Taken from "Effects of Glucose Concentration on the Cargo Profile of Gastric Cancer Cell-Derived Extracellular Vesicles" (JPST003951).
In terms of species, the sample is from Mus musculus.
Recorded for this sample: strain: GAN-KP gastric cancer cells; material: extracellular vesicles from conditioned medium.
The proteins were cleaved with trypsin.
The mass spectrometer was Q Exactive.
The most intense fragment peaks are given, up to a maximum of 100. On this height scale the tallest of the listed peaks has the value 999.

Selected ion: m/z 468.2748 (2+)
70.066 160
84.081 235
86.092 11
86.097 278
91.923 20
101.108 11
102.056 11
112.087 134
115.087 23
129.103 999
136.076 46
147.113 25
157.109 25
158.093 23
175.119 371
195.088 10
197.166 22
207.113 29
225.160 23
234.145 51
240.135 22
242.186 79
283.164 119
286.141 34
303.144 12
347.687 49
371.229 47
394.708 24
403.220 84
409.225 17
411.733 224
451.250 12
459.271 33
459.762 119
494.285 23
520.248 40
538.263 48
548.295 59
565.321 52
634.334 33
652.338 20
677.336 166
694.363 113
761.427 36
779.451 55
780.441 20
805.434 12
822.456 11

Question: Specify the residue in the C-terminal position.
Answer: R = arginine.

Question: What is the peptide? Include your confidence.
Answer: LKEAYRR
Confidence: 0.98

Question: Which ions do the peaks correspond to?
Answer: 84.08 immonium K-17 | 86.10 immonium L/I | 101.11 immonium K | 102.06 immonium E | 112.09 immonium R-17 | 136.08 immonium Y | 157.11 y1-18 | 158.09 y1-17 | 175.12 y1 | 225.16 b2-17 | 242.19 b2 | 283.16 y4^2 | 347.69 y5^2 | 371.23 b3 | 403.22 y6-17^2 | 411.73 y6^2 | 459.27 parent-18^2 | 459.76 parent-17^2 | 494.29 y3 | 520.25 int EAYR | 548.30 y4-17 | 565.32 y4 | 677.34 y5-17 | 694.36 y5 | 761.43 b6 | 805.43 y6-17 | 822.46 y6

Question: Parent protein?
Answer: Adhesion G-protein coupled receptor F1 (Adgrf1, Q8VEC3), residues 184 to 190 (other genes whose proteins hold it: 14).

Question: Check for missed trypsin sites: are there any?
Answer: 2 in total, after K2 and R6.

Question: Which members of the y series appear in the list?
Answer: y1, y3, y4, y5 and y6.